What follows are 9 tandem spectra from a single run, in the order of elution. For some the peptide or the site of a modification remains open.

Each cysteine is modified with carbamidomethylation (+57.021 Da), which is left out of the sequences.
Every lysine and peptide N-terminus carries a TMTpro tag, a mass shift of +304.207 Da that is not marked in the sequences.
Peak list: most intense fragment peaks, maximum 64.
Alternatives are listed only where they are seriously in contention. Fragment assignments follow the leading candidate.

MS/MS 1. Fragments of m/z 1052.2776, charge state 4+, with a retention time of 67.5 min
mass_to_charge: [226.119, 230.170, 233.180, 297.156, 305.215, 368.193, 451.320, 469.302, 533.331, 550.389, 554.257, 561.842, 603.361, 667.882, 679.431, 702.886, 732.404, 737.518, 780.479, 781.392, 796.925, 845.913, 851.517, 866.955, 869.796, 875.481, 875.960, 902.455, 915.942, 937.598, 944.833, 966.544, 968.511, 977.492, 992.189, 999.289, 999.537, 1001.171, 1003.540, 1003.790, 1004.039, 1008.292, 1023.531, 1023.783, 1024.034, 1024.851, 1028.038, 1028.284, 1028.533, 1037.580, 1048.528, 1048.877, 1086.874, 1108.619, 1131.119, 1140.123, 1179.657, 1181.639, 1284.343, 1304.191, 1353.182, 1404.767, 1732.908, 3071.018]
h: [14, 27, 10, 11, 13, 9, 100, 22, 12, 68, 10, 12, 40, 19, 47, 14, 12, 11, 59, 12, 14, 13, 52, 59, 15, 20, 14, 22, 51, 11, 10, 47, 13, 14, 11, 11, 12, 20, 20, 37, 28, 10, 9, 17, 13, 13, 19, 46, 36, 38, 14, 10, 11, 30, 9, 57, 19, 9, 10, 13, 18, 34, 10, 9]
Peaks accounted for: nothing assigned
Assignment: unassigned

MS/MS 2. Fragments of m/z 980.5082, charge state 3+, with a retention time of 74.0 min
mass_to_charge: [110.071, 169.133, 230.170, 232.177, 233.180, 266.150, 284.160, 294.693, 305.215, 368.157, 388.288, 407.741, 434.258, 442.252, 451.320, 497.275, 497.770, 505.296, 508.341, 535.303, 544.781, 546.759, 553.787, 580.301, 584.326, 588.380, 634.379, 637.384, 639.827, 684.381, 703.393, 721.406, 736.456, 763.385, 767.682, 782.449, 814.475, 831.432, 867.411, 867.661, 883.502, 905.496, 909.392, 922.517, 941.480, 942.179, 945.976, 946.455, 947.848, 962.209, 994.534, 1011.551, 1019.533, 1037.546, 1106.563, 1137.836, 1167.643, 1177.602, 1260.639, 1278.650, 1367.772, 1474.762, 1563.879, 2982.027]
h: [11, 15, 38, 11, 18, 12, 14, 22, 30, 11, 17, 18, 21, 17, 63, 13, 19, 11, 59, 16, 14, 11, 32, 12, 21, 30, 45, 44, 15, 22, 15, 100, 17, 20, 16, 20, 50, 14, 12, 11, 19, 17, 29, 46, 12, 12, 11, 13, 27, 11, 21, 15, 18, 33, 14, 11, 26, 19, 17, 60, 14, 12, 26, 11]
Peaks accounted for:
| m/z | ion |
|---|---|
| 451.320 | y1+ |
| 588.380 | y2+ |
| 294.693 | y2++ |
| 814.475 | y4+ |
| 407.741 | y4++ |
| 831.432 | y12++ |
| 434.258 | b1+ |
| 535.303 | b2+ |
| 634.379 | b3+ |
| 721.406 | b4+ |
| 905.496 | b6+ |
| 1019.533 | b7+ |
| 1106.563 | b8+ |
| 1177.602 | b9+ |
| 1278.650 | b10+ |
| 1474.762 | b12+ |
| 883.502 | y5-H3PO4+ |
| 442.252 | y5-H3PO4++ |
| 1011.551 | y6-H3PO4+ |
| 546.759 | y6-NH3++ |
| 1167.643 | y8-H3PO4+ |
| 584.326 | y8-H3PO4++ |
| 1367.772 | y10-H3PO4+ |
| 684.381 | y10-H3PO4++ |
| 1563.879 | y12-H3PO4+ |
| 782.449 | y12-H3PO4++ |
| 703.393 | b4-H2O+ |
| 1260.639 | b10-H2O+ |
| 947.848 | p-H3PO4+++ |
| 266.150 | VSP-H2O internal |
| 284.160 | VSP internal |
| 110.071 | imm. H |
| 305.215 | cleaved tag |
Assignment: ETVSPSNSATPVSLGVQS(ph)PEHK, 99%

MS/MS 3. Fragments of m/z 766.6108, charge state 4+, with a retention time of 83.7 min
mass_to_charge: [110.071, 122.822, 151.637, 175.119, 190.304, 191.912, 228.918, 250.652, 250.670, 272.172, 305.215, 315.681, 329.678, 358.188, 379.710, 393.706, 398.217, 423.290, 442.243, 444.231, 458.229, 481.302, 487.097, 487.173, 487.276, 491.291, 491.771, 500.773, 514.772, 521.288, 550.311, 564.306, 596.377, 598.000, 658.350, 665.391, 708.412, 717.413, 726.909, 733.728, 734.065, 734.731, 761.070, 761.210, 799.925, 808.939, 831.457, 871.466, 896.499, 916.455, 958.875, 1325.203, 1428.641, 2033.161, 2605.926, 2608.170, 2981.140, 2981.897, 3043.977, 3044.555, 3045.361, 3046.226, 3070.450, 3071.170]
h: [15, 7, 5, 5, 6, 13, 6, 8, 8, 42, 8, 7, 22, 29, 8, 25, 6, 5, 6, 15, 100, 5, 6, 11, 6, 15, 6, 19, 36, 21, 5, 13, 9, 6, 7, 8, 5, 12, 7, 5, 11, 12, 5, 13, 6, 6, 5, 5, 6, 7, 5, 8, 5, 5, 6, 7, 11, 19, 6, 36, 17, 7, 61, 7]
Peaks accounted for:
| m/z | ion |
|---|---|
| 175.119 | y1+ |
| 272.172 | y2+ |
| 521.288 | b2+ |
| 658.350 | b3+ |
| 329.678 | b3++ |
| 358.188 | b4++ |
| 393.706 | b5++ |
| 458.229 | b6++ |
| 514.772 | b7++ |
| 564.306 | b8++ |
| 442.243 | y4-H3PO4+ |
| 896.499 | b11-H3PO4++ |
| 110.071 | imm. H |
| 305.215 | cleaved tag |
Assignment: TDHGAEIVYKS(ph)PVVS(ph)GDTS(ph)PR, 80%; TDHGAEIVYKS(ph)PVVS(ph)GDT(ph)SPR, 5%
These differ only in where the modification sits.

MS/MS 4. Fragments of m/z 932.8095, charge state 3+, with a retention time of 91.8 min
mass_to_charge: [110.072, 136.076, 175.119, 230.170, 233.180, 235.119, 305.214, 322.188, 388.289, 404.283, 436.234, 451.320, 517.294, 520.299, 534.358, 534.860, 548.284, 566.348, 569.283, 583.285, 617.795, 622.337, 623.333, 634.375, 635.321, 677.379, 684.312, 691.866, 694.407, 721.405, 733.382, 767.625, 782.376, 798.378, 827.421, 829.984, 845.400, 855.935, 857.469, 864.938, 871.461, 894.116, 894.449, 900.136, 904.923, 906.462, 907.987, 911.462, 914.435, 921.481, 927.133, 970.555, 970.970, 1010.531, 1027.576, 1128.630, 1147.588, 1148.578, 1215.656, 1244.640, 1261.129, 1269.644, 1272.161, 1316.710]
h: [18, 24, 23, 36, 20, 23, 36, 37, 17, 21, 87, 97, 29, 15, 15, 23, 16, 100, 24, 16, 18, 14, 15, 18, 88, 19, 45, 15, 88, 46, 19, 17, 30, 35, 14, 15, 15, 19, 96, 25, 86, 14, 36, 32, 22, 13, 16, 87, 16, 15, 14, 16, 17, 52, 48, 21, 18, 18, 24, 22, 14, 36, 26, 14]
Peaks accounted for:
| m/z | ion |
|---|---|
| 451.320 | y1+ |
| 566.348 | y2+ |
| 694.407 | y3+ |
| 857.469 | y4+ |
| 970.555 | y5+ |
| 1027.576 | y6+ |
| 1128.630 | y7+ |
| 1215.656 | y8+ |
| 1316.710 | y9+ |
| 517.294 | b2+ |
| 583.285 | b7++ |
| 684.312 | b9++ |
| 677.379 | y3-NH3+ |
| 871.461 | b5-H3PO4+ |
| 436.234 | b5-H3PO4++ |
| 617.795 | b8-H2O++ |
| 1269.644 | b9-H3PO4+ |
| 635.321 | b9-H3PO4++ |
| 691.866 | b10-H3PO4++ |
| 782.376 | b11-H2O++ |
| 864.938 | b14-H3PO4++ |
| 904.923 | b14-H2O++ |
| 921.481 | b15-H3PO4++ |
| 927.133 | p-NH3+++ |
| 136.076 | imm. Y |
| 305.214 | cleaved tag |
Assignment: PDRES(ph)PVSDLTSTGLYQDK, 99%

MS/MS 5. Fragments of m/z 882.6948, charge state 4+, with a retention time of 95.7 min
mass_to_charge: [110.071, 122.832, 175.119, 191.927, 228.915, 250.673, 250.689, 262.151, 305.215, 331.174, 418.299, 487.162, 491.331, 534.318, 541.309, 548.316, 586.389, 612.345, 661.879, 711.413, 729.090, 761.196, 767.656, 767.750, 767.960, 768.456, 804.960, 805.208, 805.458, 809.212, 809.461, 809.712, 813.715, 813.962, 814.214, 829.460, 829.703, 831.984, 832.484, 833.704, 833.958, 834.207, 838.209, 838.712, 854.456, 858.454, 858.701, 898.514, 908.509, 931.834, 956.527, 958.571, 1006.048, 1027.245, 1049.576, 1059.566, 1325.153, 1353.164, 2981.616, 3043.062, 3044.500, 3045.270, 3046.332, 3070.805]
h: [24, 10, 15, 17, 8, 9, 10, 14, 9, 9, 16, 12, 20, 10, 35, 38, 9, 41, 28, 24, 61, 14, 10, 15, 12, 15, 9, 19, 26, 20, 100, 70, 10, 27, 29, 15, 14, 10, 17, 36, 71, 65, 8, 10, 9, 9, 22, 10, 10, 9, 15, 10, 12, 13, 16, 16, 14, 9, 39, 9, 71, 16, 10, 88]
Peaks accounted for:
| m/z | ion |
|---|---|
| 175.119 | y1+ |
| 262.151 | y2+ |
| 958.571 | b6+ |
| 548.316 | b7++ |
| 612.345 | b8++ |
| 661.879 | b9++ |
| 711.413 | b10++ |
| 767.960 | b11++ |
| 831.984 | b12++ |
| 331.174 | y3-H3PO4+ |
| 541.309 | y5-H3PO4+ |
| 110.071 | imm. H |
| 305.215 | cleaved tag |
| 768.456 | b11++ M+1 |
| 832.484 | b12++ M+1 |
Assignment: RAEPSLHQVVLQPSRLS(ph)PLTQS(ph)PLS(ph)SR, 45%; RAEPSLHQVVLQPS(ph)RLSPLTQS(ph)PLS(ph)SR, 15%; RAEPSLHQVVLQPSRLSPLT(ph)QS(ph)PLS(ph)SR, 10%; RAEPSLHQVVLQPS(ph)RLS(ph)PLTQSPLS(ph)SR, 5%; none of these, 25%
These differ only in where the modification sits.

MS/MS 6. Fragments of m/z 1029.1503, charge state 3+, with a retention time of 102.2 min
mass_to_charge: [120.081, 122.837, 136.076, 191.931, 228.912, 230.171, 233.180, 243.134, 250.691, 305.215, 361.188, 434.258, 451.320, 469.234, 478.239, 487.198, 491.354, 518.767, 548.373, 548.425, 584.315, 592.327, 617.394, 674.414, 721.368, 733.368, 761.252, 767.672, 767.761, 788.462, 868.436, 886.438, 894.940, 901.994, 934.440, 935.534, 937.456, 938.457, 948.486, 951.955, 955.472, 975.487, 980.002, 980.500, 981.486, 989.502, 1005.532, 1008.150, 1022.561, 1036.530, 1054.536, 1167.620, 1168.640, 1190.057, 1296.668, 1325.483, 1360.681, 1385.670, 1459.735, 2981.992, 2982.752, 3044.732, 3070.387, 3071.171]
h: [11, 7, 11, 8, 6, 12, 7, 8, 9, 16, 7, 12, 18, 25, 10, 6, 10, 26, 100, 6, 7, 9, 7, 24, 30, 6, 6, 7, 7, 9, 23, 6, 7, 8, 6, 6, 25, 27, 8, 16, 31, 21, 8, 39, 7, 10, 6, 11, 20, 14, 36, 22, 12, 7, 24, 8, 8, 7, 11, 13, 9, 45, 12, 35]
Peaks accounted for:
| m/z | ion |
|---|---|
| 451.320 | y1+ |
| 1054.536 | y6+ |
| 1167.620 | y7+ |
| 584.315 | y7++ |
| 1036.530 | y6-H2O+ |
| 518.767 | y6-H2O++ |
| 305.215 | cleaved tag |
Assignment: NS(ph)SQQEDSSRESPTLEDEETK selected as M+1, 20%; NSS(ph)QQEDSSRESPTLEDEETK selected as M+1, 20%; none of these, 60%
These differ only in where the modification sits.

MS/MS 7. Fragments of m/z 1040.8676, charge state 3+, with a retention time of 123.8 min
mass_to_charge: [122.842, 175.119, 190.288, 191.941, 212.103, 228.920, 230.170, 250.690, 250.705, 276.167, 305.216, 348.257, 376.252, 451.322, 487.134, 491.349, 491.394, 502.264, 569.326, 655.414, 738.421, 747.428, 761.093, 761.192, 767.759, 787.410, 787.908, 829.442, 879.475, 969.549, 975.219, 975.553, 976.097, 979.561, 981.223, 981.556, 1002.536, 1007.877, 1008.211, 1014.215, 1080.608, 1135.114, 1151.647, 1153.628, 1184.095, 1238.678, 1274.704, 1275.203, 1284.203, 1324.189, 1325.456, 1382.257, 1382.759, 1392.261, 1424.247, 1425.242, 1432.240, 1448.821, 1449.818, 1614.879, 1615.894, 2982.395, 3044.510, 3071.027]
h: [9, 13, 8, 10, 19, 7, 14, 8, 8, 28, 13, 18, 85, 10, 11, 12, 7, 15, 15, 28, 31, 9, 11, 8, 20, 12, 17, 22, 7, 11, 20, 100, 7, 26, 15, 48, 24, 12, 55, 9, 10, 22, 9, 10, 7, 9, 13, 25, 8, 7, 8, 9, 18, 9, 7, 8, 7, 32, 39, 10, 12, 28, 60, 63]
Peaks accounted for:
| m/z | ion |
|---|---|
| 175.119 | y1+ |
| 276.167 | y2+ |
| 502.264 | y4+ |
| 979.561 | y9+ |
| 1080.608 | y10+ |
| 1151.647 | y11+ |
| 1238.678 | y12+ |
| 1448.821 | y14+ |
| 376.252 | b1+ |
| 1614.879 | y16-H3PO4+ |
| 1135.114 | y22-H3PO4++ |
| 655.414 | b4-H3PO4+ |
| 787.410 | b12-H3PO4++ |
| 1424.247 | b25-H3PO4++ |
| 348.257 | a1+ |
| 1007.877 | p-H3PO4+++ |
| 305.216 | cleaved tag |
| 787.908 | b12-H3PO4++ M+1 |
| 1008.211 | p-H3PO4+++ M+1 |
| 1449.818 | y14+ M+1 |
| 1615.894 | y16-H3PO4+ M+1 |
Assignment: APLS(ph)PSLNSRPS(ph)PISATPPALVPETR selected as M+1, 60%; APLS(ph)PSLNS(ph)RPSPISATPPALVPETR selected as M+1, 15%; APLS(ph)PS(ph)LNSRPSPISATPPALVPETR selected as M+1, 15%
These differ only in where the modification sits.

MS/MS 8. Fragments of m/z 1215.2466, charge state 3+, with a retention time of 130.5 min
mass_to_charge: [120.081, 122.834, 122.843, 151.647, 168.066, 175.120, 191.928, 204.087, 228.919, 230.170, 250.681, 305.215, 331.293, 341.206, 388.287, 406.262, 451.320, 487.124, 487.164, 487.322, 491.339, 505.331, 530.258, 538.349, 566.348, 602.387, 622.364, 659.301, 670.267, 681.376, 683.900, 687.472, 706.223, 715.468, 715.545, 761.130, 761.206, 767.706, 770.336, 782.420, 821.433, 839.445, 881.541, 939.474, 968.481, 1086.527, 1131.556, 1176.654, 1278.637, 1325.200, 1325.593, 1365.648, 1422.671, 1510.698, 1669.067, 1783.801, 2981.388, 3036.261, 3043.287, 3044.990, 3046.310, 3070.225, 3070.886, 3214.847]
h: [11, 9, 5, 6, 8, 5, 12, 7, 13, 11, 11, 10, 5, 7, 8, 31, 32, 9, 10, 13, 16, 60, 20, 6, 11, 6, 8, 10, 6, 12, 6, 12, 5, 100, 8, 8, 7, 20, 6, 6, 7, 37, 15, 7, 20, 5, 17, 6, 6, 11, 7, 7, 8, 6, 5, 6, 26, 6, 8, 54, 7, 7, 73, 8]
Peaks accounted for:
| m/z | ion |
|---|---|
| 451.320 | y1+ |
| 566.348 | y2+ |
| 681.376 | y3+ |
| 782.420 | y4+ |
| 839.445 | y5+ |
| 968.481 | y6+ |
| 1131.556 | y7+ |
| 1365.648 | y9+ |
| 1422.671 | y10+ |
| 406.262 | b1+ |
| 505.331 | b2+ |
| 602.387 | b3+ |
| 715.468 | b4+ |
| 821.433 | y5-H2O+ |
| 487.322 | b2-H2O+ |
| 881.541 | b6-H3PO4+ |
| 687.472 | a4+ |
| 120.081 | imm. F |
| 305.215 | cleaved tag |
Assignment: TVPLPS(ph)PVQDSENLSGESGSFYEGTDDK, 95%

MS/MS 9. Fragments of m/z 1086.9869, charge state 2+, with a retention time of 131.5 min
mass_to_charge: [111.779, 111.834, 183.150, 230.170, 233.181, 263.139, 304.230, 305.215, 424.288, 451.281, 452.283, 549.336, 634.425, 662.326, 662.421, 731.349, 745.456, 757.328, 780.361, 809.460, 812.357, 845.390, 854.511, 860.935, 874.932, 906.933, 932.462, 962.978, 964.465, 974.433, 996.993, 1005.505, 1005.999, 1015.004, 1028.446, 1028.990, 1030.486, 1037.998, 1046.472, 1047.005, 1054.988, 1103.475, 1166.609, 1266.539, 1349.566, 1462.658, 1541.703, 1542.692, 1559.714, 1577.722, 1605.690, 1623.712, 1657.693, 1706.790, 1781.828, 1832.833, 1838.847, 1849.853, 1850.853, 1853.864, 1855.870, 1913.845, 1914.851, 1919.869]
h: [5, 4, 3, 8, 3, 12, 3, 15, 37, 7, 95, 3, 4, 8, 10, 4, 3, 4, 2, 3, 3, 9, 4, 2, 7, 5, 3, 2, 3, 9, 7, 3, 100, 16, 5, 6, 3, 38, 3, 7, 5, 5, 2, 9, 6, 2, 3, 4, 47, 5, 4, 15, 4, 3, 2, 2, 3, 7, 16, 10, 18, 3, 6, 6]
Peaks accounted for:
| m/z | ion |
|---|---|
| 263.139 | y2+ |
| 662.326 | y5+ |
| 452.283 | b1+ |
| 549.336 | b2+ |
| 662.421 | b3+ |
| 809.460 | b4+ |
| 731.349 | y6-H3PO4+ |
| 845.390 | y7-H3PO4+ |
| 974.433 | y8-H3PO4+ |
| 1103.475 | y9-H3PO4+ |
| 1266.539 | y10-H3PO4+ |
| 1623.712 | y13-H3PO4+ |
| 1657.693 | y13-CH4SO+ |
| 812.357 | y13-H3PO4++ |
| 745.456 | b4-CH4SO+ |
| 1166.609 | b7-CH4SO+ |
| 906.933 | b12-H3PO4++ |
| 424.288 | a1+ |
| 634.425 | a3+ |
| 1037.998 | p-H3PO4++ |
| 1054.988 | p-CH4SO++ |
| 305.215 | cleaved tag |
Assignment: FPLM(ox)YEENS(ph)RENPF, 98%

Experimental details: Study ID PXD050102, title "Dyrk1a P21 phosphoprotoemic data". The material is from Mus musculus. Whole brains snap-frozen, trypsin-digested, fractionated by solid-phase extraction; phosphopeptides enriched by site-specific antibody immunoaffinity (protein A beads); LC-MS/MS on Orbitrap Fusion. Recorded for this sample: material: whole brain; time: postnatal day 21; extract: phosphopeptide immunoaffinity enrichment. Proteins were digested with trypsin. The instrument was Orbitrap Fusion, and the fragmentation method was HCD.